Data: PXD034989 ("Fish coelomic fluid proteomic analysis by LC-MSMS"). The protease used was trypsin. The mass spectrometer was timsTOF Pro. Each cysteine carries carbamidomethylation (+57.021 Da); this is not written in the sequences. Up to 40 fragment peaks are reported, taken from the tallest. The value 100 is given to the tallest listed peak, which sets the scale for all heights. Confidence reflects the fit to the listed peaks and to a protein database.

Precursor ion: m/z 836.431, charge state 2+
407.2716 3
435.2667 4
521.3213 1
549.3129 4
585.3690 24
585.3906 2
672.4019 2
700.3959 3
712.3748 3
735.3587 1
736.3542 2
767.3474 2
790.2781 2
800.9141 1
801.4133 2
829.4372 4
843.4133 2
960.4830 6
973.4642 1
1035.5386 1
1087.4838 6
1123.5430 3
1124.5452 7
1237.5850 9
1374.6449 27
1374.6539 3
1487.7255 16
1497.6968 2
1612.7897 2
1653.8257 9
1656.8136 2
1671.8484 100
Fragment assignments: 585.3690 is y5; 700.3959 is y6; 829.4372 is y7; 960.4830 is y8; 1123.5430 is y9; 1237.5850 is y10; 1374.6449 is y11; 1487.7255 is y12; 800.9141 is y13^2+; 435.2667 is b4; 549.3129 is b5; 712.3748 is b6; 843.4133 is b7; 1087.4838 is b9; 735.3587 is y12-H2O^2+; 407.2716 is a4; 521.3213 is a5; 1671.8484 is p; 801.4133 is y13^2+ isotope
Best candidate: AILHNYMEDPITVR
Est. probability: 99%
Alternative assignments: none
Modified residues: none | Formula: C74H118N20O22S | Share of listed intensity explained: 86% | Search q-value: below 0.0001 | Precursor neutral mass: 1670.847 Da